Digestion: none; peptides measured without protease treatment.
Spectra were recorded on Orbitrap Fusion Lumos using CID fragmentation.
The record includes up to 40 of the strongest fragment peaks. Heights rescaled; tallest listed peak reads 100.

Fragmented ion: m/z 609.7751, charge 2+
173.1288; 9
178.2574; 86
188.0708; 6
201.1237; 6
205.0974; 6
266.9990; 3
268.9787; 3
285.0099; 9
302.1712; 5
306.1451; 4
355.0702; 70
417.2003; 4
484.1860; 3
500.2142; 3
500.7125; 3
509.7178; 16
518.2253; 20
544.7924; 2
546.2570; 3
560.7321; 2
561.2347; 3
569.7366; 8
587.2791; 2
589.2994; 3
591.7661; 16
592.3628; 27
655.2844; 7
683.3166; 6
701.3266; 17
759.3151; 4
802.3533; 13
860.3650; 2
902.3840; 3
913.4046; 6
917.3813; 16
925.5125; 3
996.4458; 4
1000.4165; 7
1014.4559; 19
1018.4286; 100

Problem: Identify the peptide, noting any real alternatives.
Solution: SITDFHPDTW
Probability correct: 0.99
Next best: none

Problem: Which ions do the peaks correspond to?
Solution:
173.13  a2
201.12  b2
205.10  y1
302.17  b3
306.15  y2
417.20  b4
500.21  y4-H2O
500.71  y8-H2O²⁺
509.72  y8²⁺
518.23  y4
546.26  b5-H2O
655.28  y5
683.32  b6-H2O
701.33  b6
802.35  y6
913.40  b8
917.38  y7
996.45  b9-H2O
1000.42  y8-H2O
1014.46  b9
1018.43  y8

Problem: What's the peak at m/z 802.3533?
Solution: The peak at m/z 802.3533 is y6: the last 6 residues (FHPDTW), charge 1+.

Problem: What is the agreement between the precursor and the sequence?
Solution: Using the theoretical m/z of 609.7749, one obtains an error of +0.3 ppm.

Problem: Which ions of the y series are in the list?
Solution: y1, y2, y4, y5, y6, y7 and y8.

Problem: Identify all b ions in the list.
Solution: b2, b3, b4, b6, b8 and b9.